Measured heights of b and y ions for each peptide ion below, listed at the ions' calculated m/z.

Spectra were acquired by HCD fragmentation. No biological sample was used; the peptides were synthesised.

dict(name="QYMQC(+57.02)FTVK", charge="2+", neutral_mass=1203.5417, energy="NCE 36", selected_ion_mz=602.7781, peaks={654.328: (9999, "y5"), 147.113: (9706, "y1"), 913.427: (7641, "y7"), 347.229: (7001, "y3"), 782.387: (6288, "y6"), 246.181: (5829, "y2"), 494.297: (4680, "y4"), 423.170: (2077, "b3"), 292.129: (1952, "b2"), 1076.490: (1161, "y8"), 551.228: (332, "b4")})

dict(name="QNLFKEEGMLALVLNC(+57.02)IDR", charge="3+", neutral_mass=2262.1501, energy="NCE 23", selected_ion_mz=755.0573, peaks={790.388: (9999, "y6"), 631.316: (8700, "b11^2"), 677.304: (8559, "y5"), 687.858: (8105, "b12^2"), 687.865: (8105, "y12^2"), 889.441: (6962, "b7"), 889.456: (6962, "y7"), 737.392: (6474, "b13^2"), 1002.540: (4541, "y8"), 595.797: (2605, "b10^2"), 1073.577: (2119, "y9"), 793.934: (1721, "b14^2"), 1261.625: (1438, "b11"), 563.261: (1365, "y4"), 501.774: (1114, "y8^2"), 290.146: (989, "y2"), 1011.032: (986, "y17^2"), 1077.503: (961, "b9"), 175.119: (941, "y1"), 445.224: (793, "b7^2"), 445.232: (793, "y7^2"), 1190.587: (778, "b10"), 503.261: (737, "b4"), 930.971: (699, "b16^2"), 403.230: (689, "y3"), 539.255: (587, "b9^2"), 537.292: (531, "y9^2"), 1374.709: (504, "b12"), 395.697: (480, "y6^2"), 987.513: (433, "b17^2"), 593.834: (378, "y10^2"), 1186.661: (348, "y10"), 760.399: (294, "b6"), 1473.777: (284, "b13"), 850.956: (267, "b15^2")})

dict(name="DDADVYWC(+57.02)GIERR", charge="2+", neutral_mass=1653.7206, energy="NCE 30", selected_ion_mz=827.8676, peaks={712.841: (9999, "y11^2"), 619.809: (9691, "y9^2"), 770.354: (5131, "y12^2"), 417.125: (2026, "b4"), 331.220: (1981, "y2"), 175.119: (1671, "y1"), 516.194: (1064, "b5"), 570.274: (1002, "y8^2"), 231.061: (568, "b2"), 1480.616: (530, "b12"), 679.257: (512, "b6"), 302.098: (503, "b3"), 488.743: (485, "y7^2"), 976.478: (462, "y7"), 677.322: (402, "y10^2"), 790.399: (289, "y6"), 1139.542: (236, "y8"), 1238.610: (231, "y9")})